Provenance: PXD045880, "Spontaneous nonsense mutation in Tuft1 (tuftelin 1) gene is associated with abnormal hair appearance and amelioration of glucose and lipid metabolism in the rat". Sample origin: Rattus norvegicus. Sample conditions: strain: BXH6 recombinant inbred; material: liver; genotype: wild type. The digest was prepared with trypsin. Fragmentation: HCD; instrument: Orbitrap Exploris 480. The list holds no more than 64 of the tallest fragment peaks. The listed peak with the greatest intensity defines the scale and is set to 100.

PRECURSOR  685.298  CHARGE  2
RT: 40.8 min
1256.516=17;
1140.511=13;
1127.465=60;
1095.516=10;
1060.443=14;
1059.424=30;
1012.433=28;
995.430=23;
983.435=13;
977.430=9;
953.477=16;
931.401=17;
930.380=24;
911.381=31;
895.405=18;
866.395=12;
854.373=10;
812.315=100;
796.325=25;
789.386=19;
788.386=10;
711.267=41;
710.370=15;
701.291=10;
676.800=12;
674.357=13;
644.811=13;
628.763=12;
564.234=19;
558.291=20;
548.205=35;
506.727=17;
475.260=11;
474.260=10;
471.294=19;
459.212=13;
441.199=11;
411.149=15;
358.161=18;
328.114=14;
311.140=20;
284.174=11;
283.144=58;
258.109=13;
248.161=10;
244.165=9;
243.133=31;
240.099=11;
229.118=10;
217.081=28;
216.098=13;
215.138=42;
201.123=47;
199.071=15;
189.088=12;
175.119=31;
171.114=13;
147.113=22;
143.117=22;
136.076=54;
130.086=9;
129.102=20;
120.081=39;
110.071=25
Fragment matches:
- y1 +R, 175.119
- y3 +C(mmts)S, 411.149
- y4 +H, 548.205
- y5 +Y, 711.267
- y6 +T, 812.315
- y7 +V, 911.381
- y8 +T, 1012.433
- y8²⁺, 506.727
- y9 +D, 1127.465
- y9²⁺, 564.234
- y10 +E, 1256.516
- y10²⁺, 628.763
- b2 +LE, 243.133
- b3 +D, 358.161
- b4 +T, 459.212
- b4-H2O, 441.199
- a2, 215.138
- DT-CO internal, 189.088
- DT-H2O internal, 199.071
- TV internal, 201.123
- DT internal, 217.081
- imm. H, 110.071
- imm. Y, 136.076
Leading candidate: LEDTVTYHC(mmts)SR, very high
Modified residues: methylthio (MMTS) blocking on C9; Bond coverage: 9 of 10; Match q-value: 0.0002; Neutral mass: 1368.581 Da; Order not shown by the fragments: C9-S10